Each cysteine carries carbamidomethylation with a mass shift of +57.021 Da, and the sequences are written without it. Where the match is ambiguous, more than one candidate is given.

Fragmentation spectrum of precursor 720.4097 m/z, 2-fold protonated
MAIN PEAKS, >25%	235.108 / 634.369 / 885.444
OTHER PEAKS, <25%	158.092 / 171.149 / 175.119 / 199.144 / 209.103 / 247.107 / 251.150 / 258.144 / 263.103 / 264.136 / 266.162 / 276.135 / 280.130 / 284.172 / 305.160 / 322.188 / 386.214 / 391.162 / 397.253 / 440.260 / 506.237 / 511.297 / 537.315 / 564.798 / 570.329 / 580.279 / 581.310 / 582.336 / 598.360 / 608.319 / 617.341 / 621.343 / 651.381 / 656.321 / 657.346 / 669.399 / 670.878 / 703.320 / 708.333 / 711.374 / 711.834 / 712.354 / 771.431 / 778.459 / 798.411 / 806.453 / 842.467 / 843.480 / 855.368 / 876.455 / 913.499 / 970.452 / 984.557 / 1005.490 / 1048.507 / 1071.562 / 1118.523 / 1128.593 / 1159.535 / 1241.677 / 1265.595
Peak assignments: 175.119 (y1 +R), 440.260 (y4 +PPA), 537.315 (y5 +P), 634.369 (y6 +P), 771.431 (y7 +H), 386.214 (y7 2+), 842.467 (y8 +A), 913.499 (y9 +A), 1071.562 (y11 +SA), 1128.593 (y12 +G), 564.798 (y12 2+), 1241.677 (y13 +L), 621.343 (y13 2+), 670.878 (y14 2+ +V), 199.144 (b2 +VV), 598.360 (b7), 669.399 (b8 +A), 806.453 (b9 +H), 158.092 (y1-NH3), 617.341 (y6-NH3), 651.381 (b8-H2O), 171.149 (a2), 778.459 (a9), 209.103 (internal AH), 258.144 (internal LGS)
Candidate: VVLGSAAAHPPPPAR
ID confidence: very high
Molecular formula: C65H106N20O17
Theoretical neutral mass: 1438.8045 Da
Bonds covered: 11 of 14
Observed mass: 1438.805 Da
Looks chimeric with: DFQYSSEANIHK/2 at m/z 719.83, with 263.103 (b2), 284.172 (y2), 391.162 (b3), 397.253 (y3), 511.297 (y4), 582.336 (y5), 798.411 (y7), 885.444 (y8), 1048.507 (y9)

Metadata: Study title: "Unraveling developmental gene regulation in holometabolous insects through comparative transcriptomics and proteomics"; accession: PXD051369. Material from Bombyx mori was analysed. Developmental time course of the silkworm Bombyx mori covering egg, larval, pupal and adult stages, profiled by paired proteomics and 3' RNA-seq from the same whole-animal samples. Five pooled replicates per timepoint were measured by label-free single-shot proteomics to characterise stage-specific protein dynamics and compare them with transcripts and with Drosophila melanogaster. Conditions of this sample: material: whole animal; time: egg, freshly laid (white); stage: egg. The protease here was trypsin. Instrument: Orbitrap Exploris 480; fragmentation: HCD.